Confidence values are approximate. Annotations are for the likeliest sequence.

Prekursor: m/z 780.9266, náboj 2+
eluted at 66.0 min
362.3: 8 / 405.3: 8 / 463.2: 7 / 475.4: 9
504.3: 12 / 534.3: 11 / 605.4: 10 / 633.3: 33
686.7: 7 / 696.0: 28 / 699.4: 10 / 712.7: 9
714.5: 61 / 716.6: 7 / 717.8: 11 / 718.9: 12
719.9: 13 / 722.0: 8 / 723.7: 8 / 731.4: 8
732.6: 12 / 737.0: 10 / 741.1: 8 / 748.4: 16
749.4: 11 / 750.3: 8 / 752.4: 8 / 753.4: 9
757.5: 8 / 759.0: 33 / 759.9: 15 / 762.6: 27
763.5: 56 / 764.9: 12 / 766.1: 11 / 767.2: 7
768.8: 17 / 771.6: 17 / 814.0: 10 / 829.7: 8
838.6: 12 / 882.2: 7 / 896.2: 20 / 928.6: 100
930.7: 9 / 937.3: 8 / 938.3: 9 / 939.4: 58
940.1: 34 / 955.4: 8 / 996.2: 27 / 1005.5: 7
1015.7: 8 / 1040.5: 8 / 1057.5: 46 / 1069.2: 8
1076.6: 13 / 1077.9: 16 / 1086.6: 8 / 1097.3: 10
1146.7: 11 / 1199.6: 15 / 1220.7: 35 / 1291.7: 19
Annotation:
  362.3 y4
  475.4 y5
  504.3 b5
  605.4 a6
  633.3 b6
  696.0 y13++
  928.6 y9
  1015.7 b9
  1040.5 y10-NH3
  1057.5 y10
  1086.6 b10
  1199.6 b11
  1220.7 y11
  1291.7 y12
Ranking:
  AVVAYEPVWAIGTGK (99%)
Precursor mass error: +2.5 ppm
Share of listed intensity explained: 31%
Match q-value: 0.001

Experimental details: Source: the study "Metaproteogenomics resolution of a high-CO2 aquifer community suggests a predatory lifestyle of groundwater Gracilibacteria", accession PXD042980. Proteolytic enzyme: trypsin. Acquisition details: instrument LTQ Orbitrap Elite, fragmentation CID. The fragment scans are low resolution (about ±0.5 m/z).